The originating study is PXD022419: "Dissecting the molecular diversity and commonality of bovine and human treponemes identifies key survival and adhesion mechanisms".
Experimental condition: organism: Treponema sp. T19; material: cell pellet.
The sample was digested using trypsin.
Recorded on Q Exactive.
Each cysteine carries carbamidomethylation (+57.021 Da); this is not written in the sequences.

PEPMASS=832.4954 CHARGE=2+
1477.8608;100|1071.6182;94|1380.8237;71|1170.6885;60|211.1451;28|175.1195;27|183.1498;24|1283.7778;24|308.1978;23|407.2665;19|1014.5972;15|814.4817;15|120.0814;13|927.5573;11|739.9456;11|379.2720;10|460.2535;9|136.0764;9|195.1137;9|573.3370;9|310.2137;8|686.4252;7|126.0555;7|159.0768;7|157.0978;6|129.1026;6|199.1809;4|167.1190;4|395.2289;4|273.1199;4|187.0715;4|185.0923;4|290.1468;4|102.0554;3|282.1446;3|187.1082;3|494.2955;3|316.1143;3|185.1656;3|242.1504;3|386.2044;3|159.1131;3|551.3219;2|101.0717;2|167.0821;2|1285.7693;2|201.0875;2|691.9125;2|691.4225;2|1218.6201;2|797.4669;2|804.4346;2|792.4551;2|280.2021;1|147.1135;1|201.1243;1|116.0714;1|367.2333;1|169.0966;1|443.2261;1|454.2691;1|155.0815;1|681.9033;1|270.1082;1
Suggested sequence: VSPPLVGSIQILGIDR, probability 0.99
Modified residues: none
Calculated monoisotopic mass: 1662.9669 Da
Share of listed intensity explained: 72%
Cleavages seen: 13 of 15
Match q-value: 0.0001
From protein: Glutamate--tRNA ligase (gltX, A0AA87NMK8)
Position in protein: 478-493
Measured neutral mass: 1662.976 Da
Order taken from the database: V1-S2, G13-I14
Explained peaks: 101.07: immonium Q, 129.10: VG-28 internal, 157.10: VG internal, 159.11: a2, 167.08: SP-18 internal, 167.12: PP-28 internal, 169.10: b2-18, 175.12: y1, 183.15: PL-28 internal, 185.09: SP internal, 187.11: b2, 195.11: PP internal, 201.12: SI internal, 211.15: PL internal, 242.15: IQ internal, 273.12: y2-17, 282.14: SPP internal, 290.15: y2, 308.20: PPL internal, 310.21: PLV internal, 367.23: PLVG internal, 386.20: y3-17, 395.23: SPPL internal, 407.27: PPLV internal, 443.23: y4-17, 454.27: PLVGS internal, 460.25: y4, 494.30: b5, 551.32: PPLVGS internal, 573.34: y5, 686.43: y6, 814.48: y7, 927.56: y8, 1014.60: y9, 1071.62: y10, 1170.69: y11, 1283.78: y12, 1380.82: y13